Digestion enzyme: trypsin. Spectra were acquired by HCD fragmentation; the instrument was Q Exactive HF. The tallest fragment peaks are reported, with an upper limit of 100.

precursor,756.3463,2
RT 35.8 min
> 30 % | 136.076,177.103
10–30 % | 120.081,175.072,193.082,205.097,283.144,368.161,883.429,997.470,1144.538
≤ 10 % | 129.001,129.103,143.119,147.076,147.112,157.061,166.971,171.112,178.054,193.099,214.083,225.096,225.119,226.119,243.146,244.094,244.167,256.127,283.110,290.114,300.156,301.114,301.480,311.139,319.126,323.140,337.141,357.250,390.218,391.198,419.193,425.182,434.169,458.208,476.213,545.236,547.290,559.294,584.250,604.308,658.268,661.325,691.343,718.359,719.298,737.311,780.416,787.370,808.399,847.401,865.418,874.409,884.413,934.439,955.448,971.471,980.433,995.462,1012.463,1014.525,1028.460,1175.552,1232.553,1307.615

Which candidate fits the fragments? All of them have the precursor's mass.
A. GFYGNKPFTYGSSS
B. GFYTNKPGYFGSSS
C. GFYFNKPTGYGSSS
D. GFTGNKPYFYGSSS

C fits best. Ion types: b and y; matched: 9 for A, 10 for B, 12 for C and 7 for D.

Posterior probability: 99%
Assigned peaks: 193.082 is y2 +SS; 337.141 is y4 +GS; 658.268 is y7 +TGY; 883.429 is y9 +KP; 997.470 is y10 +N; 1144.538 is y11 +F; 1307.615 is y12 +Y; 205.097 is b2 +GF; 368.161 is b3 +Y; 955.448 is b8; 1175.552 is b10 +GY; 1232.553 is b11 +G; 175.072 is y2-H2O; 319.126 is y4-H2O; 737.311 is y8-H2O; 865.418 is y9-H2O; 980.433 is y10-NH3; 419.193 is b7-NH3++; 995.462 is b9-NH3; 177.103 is a2; 243.146 is int NK; 256.127 is int PTG; 283.144 is int FY-CO; 311.139 is int FY; 425.182 is int YFN; 458.208 is int FYF; 476.213 is int PTGYG; 120.081 is F immonium; 136.076 is Y immonium